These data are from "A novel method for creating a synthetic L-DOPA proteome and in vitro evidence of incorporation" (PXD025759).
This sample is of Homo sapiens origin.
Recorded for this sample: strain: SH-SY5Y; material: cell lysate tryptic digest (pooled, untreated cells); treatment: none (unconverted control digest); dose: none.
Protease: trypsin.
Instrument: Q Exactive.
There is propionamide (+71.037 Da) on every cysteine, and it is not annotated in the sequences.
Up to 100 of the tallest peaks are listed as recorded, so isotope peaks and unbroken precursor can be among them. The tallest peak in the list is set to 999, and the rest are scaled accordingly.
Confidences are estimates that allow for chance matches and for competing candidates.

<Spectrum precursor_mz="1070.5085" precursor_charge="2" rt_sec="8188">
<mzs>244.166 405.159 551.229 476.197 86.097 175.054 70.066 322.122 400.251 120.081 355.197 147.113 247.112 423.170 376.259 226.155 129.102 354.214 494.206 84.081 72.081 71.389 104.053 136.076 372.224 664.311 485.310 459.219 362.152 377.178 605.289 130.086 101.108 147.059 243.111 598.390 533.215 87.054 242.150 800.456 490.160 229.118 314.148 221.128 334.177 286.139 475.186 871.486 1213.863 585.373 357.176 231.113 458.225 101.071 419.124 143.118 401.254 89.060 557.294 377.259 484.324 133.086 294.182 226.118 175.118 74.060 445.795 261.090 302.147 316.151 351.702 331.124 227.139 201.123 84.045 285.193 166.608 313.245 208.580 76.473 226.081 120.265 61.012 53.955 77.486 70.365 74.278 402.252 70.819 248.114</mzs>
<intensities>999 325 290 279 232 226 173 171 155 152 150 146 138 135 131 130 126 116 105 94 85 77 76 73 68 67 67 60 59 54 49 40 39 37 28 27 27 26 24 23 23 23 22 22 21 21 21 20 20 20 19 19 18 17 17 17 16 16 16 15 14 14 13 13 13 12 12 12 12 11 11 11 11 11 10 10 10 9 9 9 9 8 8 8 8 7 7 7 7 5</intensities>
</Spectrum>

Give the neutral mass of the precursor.
Using (m/z − 1.00728) × 2, the mass is 2139.002 Da.

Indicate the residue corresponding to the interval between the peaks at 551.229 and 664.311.
With a residue mass of 113.084, leucine or isoleucine (L/I) matches the gap of 113.082.

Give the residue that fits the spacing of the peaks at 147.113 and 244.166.
The residue mass of proline (P) is 97.053, which matches the gap of 97.053.

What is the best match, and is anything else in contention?
(carb)-MFTAGIDLMDMASDILQPK
Reliability: high, 90%

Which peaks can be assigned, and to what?
70.066	immonium P
74.060	immonium T
84.045	immonium Q-NH3
84.081	immonium K-NH3
86.097	immonium L/I
101.071	immonium Q
101.108	immonium K
104.053	immonium M
120.081	immonium F
129.102	y1-H2O+
130.086	y1-NH3+
147.059	a1+
147.113	y1+
175.054	b1+
201.123	internal ID-CO
226.118	internal QP
226.155	y2-H2O+
227.139	y2-NH3+
229.118	internal ID
242.150	internal LQ
244.166	y2+
286.139	internal GID
316.151	internal SDI
322.122	b2+
354.214	y3-H2O+
355.197	y3-NH3+
357.176	internal AGID
372.224	y3+
405.159	b3-H2O+
423.170	b3+
475.186	internal DLMD
476.197	b4-H2O+
485.310	y4+
494.206	b4+
533.215	b5-H2O+
551.229	b5+
598.390	y5+
664.311	b6+
800.456	y7+
871.486	y8+

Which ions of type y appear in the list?
y1, y2, y3, y4, y5, y7 and y8.

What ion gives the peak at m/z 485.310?
Ion y4+ is the peak at m/z 485.310: the last 4 residues (LQPK), charge 1+.

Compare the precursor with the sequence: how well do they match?
Referenced to the computed m/z of 1070.5098, the error is -1.2 ppm.

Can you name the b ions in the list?
b1, b2, b3, b4, b5 and b6.